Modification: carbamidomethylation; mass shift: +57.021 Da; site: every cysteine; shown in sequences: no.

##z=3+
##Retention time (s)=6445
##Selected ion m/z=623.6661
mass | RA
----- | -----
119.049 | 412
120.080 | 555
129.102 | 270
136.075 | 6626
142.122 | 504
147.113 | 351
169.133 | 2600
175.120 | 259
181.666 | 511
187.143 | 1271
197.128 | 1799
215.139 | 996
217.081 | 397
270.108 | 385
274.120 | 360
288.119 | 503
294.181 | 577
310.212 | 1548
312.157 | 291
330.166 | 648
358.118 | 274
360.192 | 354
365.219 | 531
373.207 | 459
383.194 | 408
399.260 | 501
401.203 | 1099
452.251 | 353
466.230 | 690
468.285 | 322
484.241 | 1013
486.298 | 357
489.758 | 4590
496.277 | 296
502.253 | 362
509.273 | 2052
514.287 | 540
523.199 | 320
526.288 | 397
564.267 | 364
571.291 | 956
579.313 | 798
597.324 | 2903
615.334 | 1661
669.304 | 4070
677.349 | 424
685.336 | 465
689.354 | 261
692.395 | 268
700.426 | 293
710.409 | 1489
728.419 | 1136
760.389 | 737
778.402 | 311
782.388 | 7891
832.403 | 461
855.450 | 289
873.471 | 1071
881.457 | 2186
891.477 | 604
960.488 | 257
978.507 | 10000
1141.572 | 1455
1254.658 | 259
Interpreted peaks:
| m/z | ion |
|---|---|
| 147.113 | y1+ +K |
| 294.181 | y2+ +F |
| 365.219 | y3+ +A |
| 452.251 | y4+ +S |
| 509.273 | y5+ +G |
| 669.304 | y6+ +C |
| 782.388 | y7+ +L |
| 881.457 | y8+ +V |
| 978.507 | y9+ +P |
| 489.758 | y9++ |
| 1141.572 | y10+ +Y |
| 571.291 | y10++ |
| 1254.658 | y11+ +I |
| 215.139 | b2+ +LT |
| 399.260 | b4+ +IA |
| 486.298 | b5+ +S |
| 615.334 | b6+ +E |
| 728.419 | b7+ +I |
| 891.477 | b8+ +Y |
| 129.102 | y1-H2O+ |
| 960.488 | y9-H2O+ |
| 197.128 | b2-H2O+ |
| 310.212 | b3-H2O+ |
| 468.285 | b5-H2O+ |
| 597.324 | b6-H2O+ |
| 710.409 | b7-H2O+ |
| 873.471 | b8-H2O+ |
| 187.143 | a2+ |
| 700.426 | a7+ |
| 217.081 | int(SE) |
| 270.108 | int(ASE-H2O) |
| 274.120 | int(LC) |
| 288.119 | int(ASE) |
| 312.157 | int(SEI-H2O) |
| 330.166 | int(SEI) |
| 360.192 | int(YPV) |
| 373.207 | int(TIAS) |
| 401.203 | int(IASE) |
| 120.080 | imm. F |
| 136.075 | imm. Y |
Proposed sequence: LTIASEIYPVLCGSAFK - very strong
Monoisotopic mass: 1867.9754 Da | Error: +0.6 ppm | Bonds covered: 14 of 16 | From protein: Elongation factor G (fusA, P9WNM7) | Protein positions: 252-268 | Organism: Mycobacterium tuberculosis

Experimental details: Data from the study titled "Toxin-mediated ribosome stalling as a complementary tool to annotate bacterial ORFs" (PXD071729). The sample was sourced from Mycobacterium tuberculosis H37Rv. The proteins underwent trypsin digestion. The peptides were measured on Orbitrap Eclipse.